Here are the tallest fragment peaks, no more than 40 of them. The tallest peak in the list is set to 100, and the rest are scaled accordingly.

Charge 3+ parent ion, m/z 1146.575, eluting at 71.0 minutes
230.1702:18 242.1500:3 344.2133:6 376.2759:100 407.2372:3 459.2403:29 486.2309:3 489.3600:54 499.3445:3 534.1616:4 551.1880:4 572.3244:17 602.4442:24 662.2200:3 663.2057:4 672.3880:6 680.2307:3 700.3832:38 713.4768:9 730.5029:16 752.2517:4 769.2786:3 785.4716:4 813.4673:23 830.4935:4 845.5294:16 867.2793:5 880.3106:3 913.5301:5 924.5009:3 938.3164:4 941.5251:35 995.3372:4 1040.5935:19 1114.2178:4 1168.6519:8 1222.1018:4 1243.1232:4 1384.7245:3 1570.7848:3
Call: [TMT6plex]-NDLQLQVQSEADSLADAEERC[Trioxidation]DQLIK[TMT6plex]
Posterior probability: 0.75
Precursor neutral mass: 3436.703 Da
Identified fragments:
230.1702	intact tag
242.1500	int. LQ
344.2133	b1
376.2759	y1
459.2403	b2
486.2309	int. AEER
489.3600	y2
551.1880	int. RC[Trioxidation]DQ
572.3244	b3
602.4442	y3
672.3880	a4
700.3832	b4
713.4768	y4-NH3
730.5029	y4
785.4716	a5
813.4673	b5
845.5294	y5
913.5301	a6
924.5009	b6-NH3
941.5251	b6
1040.5935	b7
1168.6519	b8
1384.7245	b10
1570.7848	b12

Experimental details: The sample is from Mus musculus. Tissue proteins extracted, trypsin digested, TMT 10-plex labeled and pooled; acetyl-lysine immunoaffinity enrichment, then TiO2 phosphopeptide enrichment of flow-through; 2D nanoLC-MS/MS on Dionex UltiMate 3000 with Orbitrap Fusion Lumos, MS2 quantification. Sample conditions: strain: C57BL/6J; material: quadriceps muscle; extract: TiO2 phosphopeptide enrichment (acetyl-lysine flow-through); sex: male; mixed groups: young, aged, aged + Corylin, pooled reference. Protease used: trypsin. The measurements were made on Orbitrap Fusion Lumos.